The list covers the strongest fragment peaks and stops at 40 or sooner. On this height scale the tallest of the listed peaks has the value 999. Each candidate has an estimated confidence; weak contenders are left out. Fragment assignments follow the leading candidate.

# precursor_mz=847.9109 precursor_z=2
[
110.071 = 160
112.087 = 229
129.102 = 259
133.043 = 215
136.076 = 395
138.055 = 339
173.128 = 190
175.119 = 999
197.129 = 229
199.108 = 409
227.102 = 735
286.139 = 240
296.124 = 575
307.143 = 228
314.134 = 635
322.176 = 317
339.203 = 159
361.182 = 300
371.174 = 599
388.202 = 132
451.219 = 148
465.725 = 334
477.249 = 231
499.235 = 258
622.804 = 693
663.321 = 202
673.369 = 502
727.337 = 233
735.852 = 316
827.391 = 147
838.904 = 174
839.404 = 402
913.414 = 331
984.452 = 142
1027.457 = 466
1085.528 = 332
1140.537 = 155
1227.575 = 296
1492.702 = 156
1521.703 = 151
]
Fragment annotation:
mz,ion
175.119,y1 +R
361.182,y3 +GE
465.725,y7^2
622.804,y10^2 +SLN
735.852,y12^2 +PE
322.176,b3 +Q[Ammonia-loss]LP
451.219,b4 +E
663.321,y5-17
913.414,y7-17
1027.457,y8-17
1140.537,y9-17
1227.575,y10-17
727.337,y12-17^2
197.129,a2
838.904,p-18^2
839.404,p-17^2
199.108,internal PE-28
227.102,internal PE
296.124,internal PES-18
314.134,internal PES
112.087,immonium R-17
136.076,immonium Y
Interpretation: Q[Ammonia-loss]LPESLNSYYRGER
Confidence: 0.60
Measured neutral mass: 1693.807 Da

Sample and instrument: The material is from Equus caballus. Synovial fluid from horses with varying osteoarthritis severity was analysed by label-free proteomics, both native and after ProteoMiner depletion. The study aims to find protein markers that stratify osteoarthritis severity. Experimental condition: material: synovial fluid; extract: ProteoMiner depleted. The sample was digested using trypsin. The measurements were made on Q Exactive.